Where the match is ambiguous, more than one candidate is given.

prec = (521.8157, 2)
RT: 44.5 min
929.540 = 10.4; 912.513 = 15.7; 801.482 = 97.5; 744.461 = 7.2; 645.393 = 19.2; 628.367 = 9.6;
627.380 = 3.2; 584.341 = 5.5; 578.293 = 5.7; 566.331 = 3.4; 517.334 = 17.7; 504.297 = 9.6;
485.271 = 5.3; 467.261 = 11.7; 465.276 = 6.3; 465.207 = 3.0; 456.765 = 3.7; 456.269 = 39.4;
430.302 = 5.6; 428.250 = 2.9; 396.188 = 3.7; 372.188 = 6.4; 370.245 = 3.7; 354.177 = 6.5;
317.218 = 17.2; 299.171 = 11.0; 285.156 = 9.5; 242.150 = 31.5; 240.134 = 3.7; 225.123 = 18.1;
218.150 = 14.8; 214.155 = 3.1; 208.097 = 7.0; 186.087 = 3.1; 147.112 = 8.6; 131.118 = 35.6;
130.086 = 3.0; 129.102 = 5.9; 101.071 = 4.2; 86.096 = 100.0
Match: IQGVQSIVAK
Estimated confidence: almost certain
Mods: none | Error: -1.3 ppm | Explained intensity: 82% | Bond coverage: 9 of 9
Peak identities: Imm-L/I (86.096), y8 (801.482), y9-18^2 (456.269), b2 (242.150), y6 (645.393), b2-17 (225.123), y5 (517.334), y3 (317.218), y9-17 (912.513), y2 (218.150), b3 (299.171), y9 (929.540), y6-17 (628.367), internal QGV (285.156), y1 (147.112), y7 (744.461), internal GVQS (372.188), y9^2 (465.276), y1-18 (129.102), y4 (430.302), Imm-Q (101.071), y9-17^2 (456.765), y6-18 (627.380), a2 (214.155), internal QG (186.087), y1-17 (130.086), internal VQSI (428.250)

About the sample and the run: Derived from Arabidopsis thaliana. The protease here was trypsin. The spectra come from Orbitrap Fusion, and fragmentation was by HCD.